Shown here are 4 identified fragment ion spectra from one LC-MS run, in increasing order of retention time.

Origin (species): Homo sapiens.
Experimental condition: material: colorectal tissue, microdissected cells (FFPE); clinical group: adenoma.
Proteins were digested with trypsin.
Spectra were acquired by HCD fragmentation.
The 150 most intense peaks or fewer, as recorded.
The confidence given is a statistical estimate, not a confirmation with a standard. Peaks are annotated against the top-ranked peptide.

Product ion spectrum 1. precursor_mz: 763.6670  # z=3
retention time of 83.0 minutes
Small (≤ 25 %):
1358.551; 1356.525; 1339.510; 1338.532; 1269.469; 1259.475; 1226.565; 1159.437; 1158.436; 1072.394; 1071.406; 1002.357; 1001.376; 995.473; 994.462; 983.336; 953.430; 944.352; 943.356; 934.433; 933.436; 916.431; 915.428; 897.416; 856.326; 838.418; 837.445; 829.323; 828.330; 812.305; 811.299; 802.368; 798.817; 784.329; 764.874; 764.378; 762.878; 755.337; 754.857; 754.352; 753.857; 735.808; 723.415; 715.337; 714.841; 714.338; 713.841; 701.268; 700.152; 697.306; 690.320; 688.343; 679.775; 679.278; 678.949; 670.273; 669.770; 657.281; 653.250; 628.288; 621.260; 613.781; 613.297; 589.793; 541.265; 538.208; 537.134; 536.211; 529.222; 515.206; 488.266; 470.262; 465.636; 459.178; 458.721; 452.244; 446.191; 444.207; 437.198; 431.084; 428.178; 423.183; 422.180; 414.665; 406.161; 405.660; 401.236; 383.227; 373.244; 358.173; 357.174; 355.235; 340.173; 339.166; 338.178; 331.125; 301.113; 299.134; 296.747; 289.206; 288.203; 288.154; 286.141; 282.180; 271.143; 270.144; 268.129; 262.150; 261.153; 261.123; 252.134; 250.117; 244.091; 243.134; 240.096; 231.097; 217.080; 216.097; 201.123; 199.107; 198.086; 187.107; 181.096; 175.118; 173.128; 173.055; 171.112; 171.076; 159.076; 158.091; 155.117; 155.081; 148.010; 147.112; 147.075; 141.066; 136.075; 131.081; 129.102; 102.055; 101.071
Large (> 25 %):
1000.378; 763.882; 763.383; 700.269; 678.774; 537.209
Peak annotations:
imm. Q	101.071
imm. E	102.055
internal SA-CO	131.081
imm. Y	136.075
internal SA-H2O	141.066
y(1)-NH3	158.091
internal SA	159.076
internal PT-CO	171.112
internal GD	173.055
a(2)	173.128
y(1)	175.118
internal PT-H2O	181.096
internal SQ-H2O	198.086
internal PT	199.107
b(2)	201.123
internal SQ	216.097
internal TE	231.097
internal DQ	244.091
y(2)	262.150
internal PTS-H2O	268.129
b(3)-H2O	270.144
internal PTS	286.141
b(3)	288.154
internal GDQ	301.113
internal SAGD	331.125
internal PTSA	357.174
a(4)	373.244
b(4)-H2O	383.227
b(4)	401.236
y(6)-H2O++	405.660
y(6)-H2O++ isotope	406.161
y(6)++	414.665
y(3)	422.180
y(3) isotope	423.183
b(5)-H2O	470.262
b(5)	488.266
internal PTSAGD	529.222
y(9)++	536.211
y(4)	537.209
y(4) isotope	538.208
y(12)-H2O++	669.770
y(12)-NH3++	670.273
y(12)++	678.774
y(12)++ isotope	679.278
y(12)++ 2nd isotope	679.775
y(5)	700.269
y(5) isotope	701.268
y(6)-NH3	811.299
y(6)-NH3 isotope	812.305
y(6)	828.330
b(9)-H2O	915.428
b(9)-H2O isotope	916.431
b(9)	933.436
b(9) isotope	934.433
y(7)	943.356
y(7) isotope	944.352
y(8)-NH3	983.336
y(8)	1000.378
y(8) isotope	1001.376
y(9)	1071.406
y(10)	1158.436
y(10) isotope	1159.437
y(11)	1259.475
y(12)-H2O	1338.532
y(12)-NH3	1339.510
y(12)	1356.525
Potential peptides: {"LSSLSSQTEPTSAGDQYDC(cam)SR": "99%"}

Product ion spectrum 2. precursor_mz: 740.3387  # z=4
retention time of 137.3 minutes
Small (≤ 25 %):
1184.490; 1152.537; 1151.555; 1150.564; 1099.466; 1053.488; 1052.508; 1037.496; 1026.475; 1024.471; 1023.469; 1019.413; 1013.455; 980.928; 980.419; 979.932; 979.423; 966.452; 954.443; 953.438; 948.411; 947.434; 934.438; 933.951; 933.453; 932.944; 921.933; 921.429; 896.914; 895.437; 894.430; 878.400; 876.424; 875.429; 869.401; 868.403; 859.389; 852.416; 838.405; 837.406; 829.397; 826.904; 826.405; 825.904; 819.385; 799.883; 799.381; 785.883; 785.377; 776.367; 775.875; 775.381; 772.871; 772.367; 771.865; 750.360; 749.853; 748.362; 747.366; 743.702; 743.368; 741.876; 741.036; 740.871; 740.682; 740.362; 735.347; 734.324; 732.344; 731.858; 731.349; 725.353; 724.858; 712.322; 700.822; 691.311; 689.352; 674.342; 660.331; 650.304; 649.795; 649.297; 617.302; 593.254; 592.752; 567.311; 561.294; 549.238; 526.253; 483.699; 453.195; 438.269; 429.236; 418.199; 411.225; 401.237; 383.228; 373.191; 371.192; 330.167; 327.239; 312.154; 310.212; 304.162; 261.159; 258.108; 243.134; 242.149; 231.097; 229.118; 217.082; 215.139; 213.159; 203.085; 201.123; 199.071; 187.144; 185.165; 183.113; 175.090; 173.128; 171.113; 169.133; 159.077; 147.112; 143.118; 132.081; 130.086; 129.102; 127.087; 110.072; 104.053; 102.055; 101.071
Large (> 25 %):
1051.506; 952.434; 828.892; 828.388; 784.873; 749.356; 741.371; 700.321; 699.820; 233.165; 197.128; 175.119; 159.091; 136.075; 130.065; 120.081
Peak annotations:
imm. Q	101.071
imm. E	102.055
imm. M	104.053
imm. H	110.072
imm. W	159.091
a(2)	175.090
y(1)	175.119
b(2)	203.085
y(2)	304.162
b(4)	373.191
internal VTLS	401.237
y(3)	418.199
y(8)-NH3++	483.699
y(9)++	549.238
y(10)++	592.752
y(10)++ isotope	593.254
y(5)	617.302
y(11)++	649.297
y(11)++ isotope	649.795
y(12)-NH3++	691.311
y(12)++	699.820
y(12)++ isotope	700.321
y(12)++ 2nd isotope	700.822
y(6)	731.349
y(13)++	749.356
y(13)++ isotope	749.853
y(13)++ 2nd isotope	750.360
y(14)-H2O++	775.875
y(14)-NH3++	776.367
y(14)++	784.873
y(14)++ isotope	785.377
y(14)++ 2nd isotope	785.883
y(15)-H2O++	819.385
y(15)++	828.388
y(15)++ isotope	828.892
y(15)++ 2nd isotope	829.397
y(7)	868.403
y(7) isotope	869.401
y(16)++	921.429
y(16)++ isotope	921.933
b(11)-H2O	1099.466
y(10)	1184.490
Potential peptides: {"AMLGVQEEDGSWSAVTLSNDHNAQNER": "99%"}

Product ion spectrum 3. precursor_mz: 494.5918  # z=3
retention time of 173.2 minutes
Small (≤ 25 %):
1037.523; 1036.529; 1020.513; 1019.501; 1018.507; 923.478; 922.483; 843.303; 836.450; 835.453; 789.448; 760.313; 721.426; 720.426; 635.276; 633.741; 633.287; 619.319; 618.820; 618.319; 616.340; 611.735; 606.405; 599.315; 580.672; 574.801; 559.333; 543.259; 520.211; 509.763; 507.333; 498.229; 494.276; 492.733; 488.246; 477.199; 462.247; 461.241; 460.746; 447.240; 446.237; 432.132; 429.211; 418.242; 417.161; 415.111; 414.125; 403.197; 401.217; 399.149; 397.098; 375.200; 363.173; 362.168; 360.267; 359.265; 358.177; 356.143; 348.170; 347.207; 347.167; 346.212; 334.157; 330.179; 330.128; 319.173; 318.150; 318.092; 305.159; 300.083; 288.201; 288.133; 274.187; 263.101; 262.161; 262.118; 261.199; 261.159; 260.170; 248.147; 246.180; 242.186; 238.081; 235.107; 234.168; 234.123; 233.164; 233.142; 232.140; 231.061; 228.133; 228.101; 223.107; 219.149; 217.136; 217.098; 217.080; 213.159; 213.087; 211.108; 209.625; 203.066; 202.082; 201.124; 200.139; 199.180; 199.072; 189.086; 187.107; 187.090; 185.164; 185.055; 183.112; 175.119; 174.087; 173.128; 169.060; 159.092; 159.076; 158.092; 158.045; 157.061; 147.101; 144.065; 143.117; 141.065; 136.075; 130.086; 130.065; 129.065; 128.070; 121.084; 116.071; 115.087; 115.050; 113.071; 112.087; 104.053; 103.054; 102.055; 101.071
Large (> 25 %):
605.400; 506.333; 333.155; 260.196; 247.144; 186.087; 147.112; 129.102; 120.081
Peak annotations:
imm. F	120.081
imm. F isotope	121.084
y(1)-H2O	129.102
y(1)-NH3	130.086
y(1)	147.112
a(2)	158.092
b(2)-NH3	169.060
internal NS-CO	174.087
internal SN(deam)-H2O	185.055
internal VL-CO	185.164
b(2)	186.087
b(2) isotope	187.090
internal LN-CO	200.139
internal NS	202.082
internal SN(deam)	203.066
internal VL	213.159
internal VF-CO	219.149
internal LN	228.133
internal N(deam)D	231.061
internal FL-CO	233.164
internal NF-CO	234.123
internal FL-CO isotope	234.168
y(2)-H2O	242.186
internal VF	247.144
internal VF isotope	248.147
y(2)	260.196
internal FL	261.159
y(2) isotope	261.199
internal NF	262.118
internal FL isotope	262.161
internal SN(deam)D-H2O	300.083
a(3)	305.159
internal SN(deam)D	318.092
internal N(deam)DV	330.128
b(3)	333.155
b(3) isotope	334.157
internal VFV	346.212
y(3)	359.265
y(3) isotope	360.267
internal DVF	362.168
internal DVF isotope	363.173
internal NFL	375.200
internal SN(deam)DV	417.161
a(4)	418.242
b(4)-NH3	429.211
internal NSN(deam)D	432.132
b(4)	446.237
b(4) isotope	447.240
internal DVFV	461.241
internal DVFV isotope	462.247
internal N(deam)DVF	477.199
y(4)	506.333
y(4) isotope	507.333
y(9)-H2O++	509.763
b(5)-NH3	543.259
y(5)	605.400
y(5) isotope	606.405
y(6)	720.426
y(6) isotope	721.426
y(7)	835.453
y(7) isotope	836.450
y(8)	922.483
y(9)-NH3	1019.501
y(9)-NH3 isotope	1020.513
y(9)	1036.529
Potential peptides: {"ANFLNSN(deam)DVFVLK": "99%"}

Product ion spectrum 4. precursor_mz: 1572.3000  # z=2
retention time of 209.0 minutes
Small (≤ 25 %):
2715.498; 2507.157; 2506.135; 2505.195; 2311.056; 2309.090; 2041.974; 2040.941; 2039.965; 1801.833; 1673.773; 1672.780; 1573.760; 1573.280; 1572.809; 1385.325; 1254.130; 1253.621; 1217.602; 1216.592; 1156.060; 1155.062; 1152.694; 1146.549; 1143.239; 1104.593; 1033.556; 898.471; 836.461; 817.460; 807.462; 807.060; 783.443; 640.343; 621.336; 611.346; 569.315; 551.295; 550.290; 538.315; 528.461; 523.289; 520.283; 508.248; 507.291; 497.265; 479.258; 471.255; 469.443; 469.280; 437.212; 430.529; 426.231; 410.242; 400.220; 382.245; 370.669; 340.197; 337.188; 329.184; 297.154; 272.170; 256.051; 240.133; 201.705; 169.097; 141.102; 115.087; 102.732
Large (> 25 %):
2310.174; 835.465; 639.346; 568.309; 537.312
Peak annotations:
a(2)	141.102
b(2)	169.097
b(3)	240.133
y(2)	272.170
b(4)	297.154
a(5)	382.245
b(5)	410.242
b(6)-H2O	479.258
b(6)	497.265
y(5)-NH3	520.283
y(5)	537.312
y(5) isotope	538.315
b(7)-H2O	550.290
b(7)-H2O isotope	551.295
b(7)	568.309
b(7) isotope	569.315
a(8)	611.346
b(8)-H2O	621.336
b(8)	639.346
b(8) isotope	640.343
y(7)	783.443
a(10)	807.462
b(10)-H2O	817.460
b(10)	835.465
b(10) isotope	836.461
y(8)	898.471
b(12)	1033.556
b(13)	1104.593
y(23)-NH3++	1146.549
y(23)++	1155.062
y(11)	1216.592
y(11) isotope	1217.602
y(15)	1672.780
y(15) isotope	1673.773
y(20)	2039.965
y(23)	2309.090
y(25)	2505.195
Potential peptides: {"PAAGLSAAPVPTAPAAGAPLMDFGNDFVPPAPR": "90%"}